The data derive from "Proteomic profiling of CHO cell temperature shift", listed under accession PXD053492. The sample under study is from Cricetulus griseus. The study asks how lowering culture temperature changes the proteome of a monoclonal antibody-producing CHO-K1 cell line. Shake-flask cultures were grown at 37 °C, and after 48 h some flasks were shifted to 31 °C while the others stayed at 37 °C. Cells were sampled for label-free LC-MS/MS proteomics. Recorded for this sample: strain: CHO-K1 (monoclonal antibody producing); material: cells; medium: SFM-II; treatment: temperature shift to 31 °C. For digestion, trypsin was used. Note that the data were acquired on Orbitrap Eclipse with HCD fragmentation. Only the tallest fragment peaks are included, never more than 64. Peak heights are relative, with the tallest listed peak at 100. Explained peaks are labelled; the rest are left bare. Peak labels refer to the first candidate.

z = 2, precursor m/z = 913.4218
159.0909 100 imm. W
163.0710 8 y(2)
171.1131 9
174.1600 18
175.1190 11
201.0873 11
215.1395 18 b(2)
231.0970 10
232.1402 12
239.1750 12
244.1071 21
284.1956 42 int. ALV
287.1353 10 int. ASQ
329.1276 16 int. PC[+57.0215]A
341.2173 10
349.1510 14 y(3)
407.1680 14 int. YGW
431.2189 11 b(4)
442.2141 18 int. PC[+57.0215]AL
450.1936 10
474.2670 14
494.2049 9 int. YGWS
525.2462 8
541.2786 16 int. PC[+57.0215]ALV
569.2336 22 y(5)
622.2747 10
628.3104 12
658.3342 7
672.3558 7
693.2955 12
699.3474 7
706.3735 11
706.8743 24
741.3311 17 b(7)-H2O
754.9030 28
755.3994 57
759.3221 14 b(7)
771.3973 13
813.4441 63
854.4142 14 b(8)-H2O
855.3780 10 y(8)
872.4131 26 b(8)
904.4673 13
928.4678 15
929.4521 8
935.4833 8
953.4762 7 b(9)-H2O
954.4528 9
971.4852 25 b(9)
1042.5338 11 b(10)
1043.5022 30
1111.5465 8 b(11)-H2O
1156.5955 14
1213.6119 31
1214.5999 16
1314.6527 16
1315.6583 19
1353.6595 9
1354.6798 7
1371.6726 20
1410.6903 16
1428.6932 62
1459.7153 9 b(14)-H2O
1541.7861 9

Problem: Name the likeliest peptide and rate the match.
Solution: LTESPC[+57.0215]ALVASQYGWSG
Estimated probability: 99%

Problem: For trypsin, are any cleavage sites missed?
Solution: No missed cleavages.

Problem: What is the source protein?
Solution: Endoplasmin (Hsp90b1, G3HQM6), residues 640 to 656.

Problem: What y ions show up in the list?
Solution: y2, y3, y5 and y8.

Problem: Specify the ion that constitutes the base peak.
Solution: The ion imm. W gives the peak at m/z 159.0909; it corresponds to the immonium ion of tryptophan.